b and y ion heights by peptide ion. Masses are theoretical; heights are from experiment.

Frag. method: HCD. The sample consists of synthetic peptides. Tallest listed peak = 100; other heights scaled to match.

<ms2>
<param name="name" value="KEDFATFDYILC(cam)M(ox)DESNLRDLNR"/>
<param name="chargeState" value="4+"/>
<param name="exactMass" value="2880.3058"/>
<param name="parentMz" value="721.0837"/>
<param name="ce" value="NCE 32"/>
<mass_to_charge>145.085 175.119 258.145 289.162 296.142 337.191 346.666 373.172 393.733 402.246 450.754 477.714 494.270 513.561 517.273 520.240 551.256 558.791 588.950 591.277 616.305 689.823 692.325 752.345 769.838 826.380 839.393 882.922 954.420 964.454 987.533 1021.967 1117.484 1230.568 1343.652</mass_to_charge>
<I>1 13 2 2 1 1 1 4 1 19 2 5 13 27 4 5 14 38 2 12 28 40 16 1 100 95 7 16 42 5 1 3 28 10 1</I>
<label>"y2++" "y1" "b2" "y2" "b5++" "y5++" "b6++" "b3" "y6++" "y3" "y7++" "b8++" "y8++" "y12+++" "y4" "b4" "y13+++" "y9++" "y14+++" "b5" "y10++" "y11++" "b6" "b12++" "y12++" "y13++" "b7" "y14++" "b8" "y15++" "y8" "y16++" "b9" "b10" "b11"</label>
</ms2>

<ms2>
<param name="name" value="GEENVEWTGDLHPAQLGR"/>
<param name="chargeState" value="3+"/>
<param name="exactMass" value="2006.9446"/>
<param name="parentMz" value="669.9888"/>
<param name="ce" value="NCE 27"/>
<mass_to_charge>187.071 232.140 316.114 321.190 345.224 389.720 430.157 446.262 503.775 529.225 532.286 544.320 582.810 641.373 675.849 740.371 778.432 789.905 846.926 891.516 911.448 1063.564 1164.612</mass_to_charge>
<I>24 2 7 2 2 4 6 7 3 16 21 2 38 44 62 100 12 21 18 5 12 4 4</I>
<label>"b2" "y2" "b3" "y6++" "y3" "y7++" "b4" "y8++" "y9++" "b5" "y10++" "y5" "y11++" "y6" "y12++" "y13++" "y7" "y14++" "y15++" "y8" "y16++" "y10" "y11"</label>
</ms2>

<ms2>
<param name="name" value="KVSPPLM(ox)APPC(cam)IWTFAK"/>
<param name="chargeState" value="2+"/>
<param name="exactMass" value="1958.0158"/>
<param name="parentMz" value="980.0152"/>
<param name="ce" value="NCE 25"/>
<mass_to_charge>147.113 218.150 315.203 365.218 412.255 466.266 622.392 652.345 747.386 765.429 769.428 774.391 797.910 822.917 840.465 866.433 871.444 906.962 915.968 1119.566 1190.603 1307.685 1337.638 1493.764 1547.775 1594.812 1644.828</mass_to_charge>
<I>3 5 9 5 2 7 4 6 4 2 6 3 5 100 11 28 4 8 2 22 10 5 4 3 4 3 6</I>
<label>"y1" "y2" "b3" "y3" "b4" "y4" "b6" "y5" "b13++" "y6" "b7" "y13++" "b14++" "y14++" "b8" "y15++" "b15++" "b16++" "y16++" "y9" "y10" "b12" "y11" "b13" "y13" "b14" "y14"</label>
</ms2>